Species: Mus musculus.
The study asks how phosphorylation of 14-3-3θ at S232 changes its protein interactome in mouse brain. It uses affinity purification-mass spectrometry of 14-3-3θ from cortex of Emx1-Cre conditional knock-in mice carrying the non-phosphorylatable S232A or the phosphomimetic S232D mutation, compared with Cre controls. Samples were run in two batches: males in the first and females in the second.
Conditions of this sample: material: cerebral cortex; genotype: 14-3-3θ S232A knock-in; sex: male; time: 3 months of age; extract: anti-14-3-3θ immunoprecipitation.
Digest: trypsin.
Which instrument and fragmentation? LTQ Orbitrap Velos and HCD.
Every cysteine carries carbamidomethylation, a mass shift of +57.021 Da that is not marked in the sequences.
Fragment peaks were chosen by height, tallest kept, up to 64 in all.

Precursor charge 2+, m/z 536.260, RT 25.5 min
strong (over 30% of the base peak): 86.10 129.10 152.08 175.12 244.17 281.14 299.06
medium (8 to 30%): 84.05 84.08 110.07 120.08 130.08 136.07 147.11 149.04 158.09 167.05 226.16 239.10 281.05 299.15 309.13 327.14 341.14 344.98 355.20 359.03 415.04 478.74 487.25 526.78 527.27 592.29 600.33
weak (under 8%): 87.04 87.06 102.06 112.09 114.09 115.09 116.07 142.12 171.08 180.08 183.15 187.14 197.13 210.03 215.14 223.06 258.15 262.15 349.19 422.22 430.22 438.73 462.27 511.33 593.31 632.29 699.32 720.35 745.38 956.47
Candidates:
  [Acetyl]-HFISGDEPK	85%
Molecular formula: C48H70N12O16
Theoretical neutral mass: 1070.5033 Da
Measured neutral mass: 1070.505 Da
Stretches of unproven order: G5-D6
Assignments:
imm. L/I 86.10
a1 152.08
y2 244.17
y1-H2O 129.10
y1 147.11
imm. K-NH3 84.08
b4 527.27
b2 327.14
b2-H2O 309.13
y3-H2O 355.20
imm. H 110.07
y1-NH3 130.08
imm. F 120.08
a2 299.15
imm. E-H2O 84.05
y7 745.38
b1 180.08
b3-H2O 422.22
y6 632.29
imm. E 102.06
b6 699.32
internal ISG 258.15